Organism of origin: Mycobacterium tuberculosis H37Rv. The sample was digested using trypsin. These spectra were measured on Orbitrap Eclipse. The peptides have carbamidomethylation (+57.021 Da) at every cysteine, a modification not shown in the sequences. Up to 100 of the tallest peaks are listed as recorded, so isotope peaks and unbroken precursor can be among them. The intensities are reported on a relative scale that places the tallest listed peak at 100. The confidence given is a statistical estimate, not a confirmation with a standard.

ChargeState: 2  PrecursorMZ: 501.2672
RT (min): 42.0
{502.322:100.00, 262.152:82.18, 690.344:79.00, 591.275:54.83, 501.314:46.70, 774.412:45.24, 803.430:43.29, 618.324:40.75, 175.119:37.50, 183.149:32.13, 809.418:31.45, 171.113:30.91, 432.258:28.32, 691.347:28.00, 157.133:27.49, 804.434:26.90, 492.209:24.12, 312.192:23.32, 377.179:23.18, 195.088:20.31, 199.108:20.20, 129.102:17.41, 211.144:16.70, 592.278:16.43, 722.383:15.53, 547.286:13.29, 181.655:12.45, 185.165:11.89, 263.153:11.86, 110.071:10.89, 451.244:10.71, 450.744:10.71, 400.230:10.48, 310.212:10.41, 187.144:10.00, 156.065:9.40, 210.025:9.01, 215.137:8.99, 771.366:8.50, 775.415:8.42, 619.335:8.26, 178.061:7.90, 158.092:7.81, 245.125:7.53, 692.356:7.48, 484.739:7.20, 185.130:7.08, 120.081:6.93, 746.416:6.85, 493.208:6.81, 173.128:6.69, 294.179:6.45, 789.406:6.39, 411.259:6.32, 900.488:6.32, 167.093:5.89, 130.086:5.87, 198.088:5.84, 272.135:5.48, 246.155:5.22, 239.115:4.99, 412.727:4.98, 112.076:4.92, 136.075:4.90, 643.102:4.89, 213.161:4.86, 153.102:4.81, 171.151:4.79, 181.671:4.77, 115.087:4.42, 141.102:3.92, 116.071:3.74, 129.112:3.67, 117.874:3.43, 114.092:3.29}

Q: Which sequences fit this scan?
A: TPIVVN[+0.9840]DSR
Conf.: firm

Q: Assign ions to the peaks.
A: 158.092 [y1-NH3]; 171.113 [a2]; 175.119 [y1]; 183.149 [internal PI-CO]; 185.165 [internal IV-CO]; 199.108 [b2]; 211.144 [internal PI]; 213.161 [internal IV]; 245.125 [y2-NH3]; 262.152 [y2]; 263.153 [y2 isotope]; 294.179 [b3-H2O]; 310.212 [internal PIV]; 312.192 [b3]; 377.179 [y3]; 411.259 [b4]; 450.744 [y8++]; 451.244 [y8++ isotope]; 492.209 [y4]; 493.208 [y4 isotope]; 591.275 [y5]; 592.278 [y5 isotope]; 690.344 [y6]; 691.347 [y6 isotope]; 692.356 [y6 2nd isotope]; 803.430 [y7]; 804.434 [y7 isotope]; 900.488 [y8]

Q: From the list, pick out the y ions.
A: y1, y2, y3, y4, y5, y6, y7 and y8.

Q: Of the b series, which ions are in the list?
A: b2, b3 and b4.

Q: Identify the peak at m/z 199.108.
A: m/z 199.108 corresponds to b2, i.e. the first 2 residues (TP), charge 1+.

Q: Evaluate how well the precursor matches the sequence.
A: The expected m/z is 501.2667, making the error +0.9 ppm.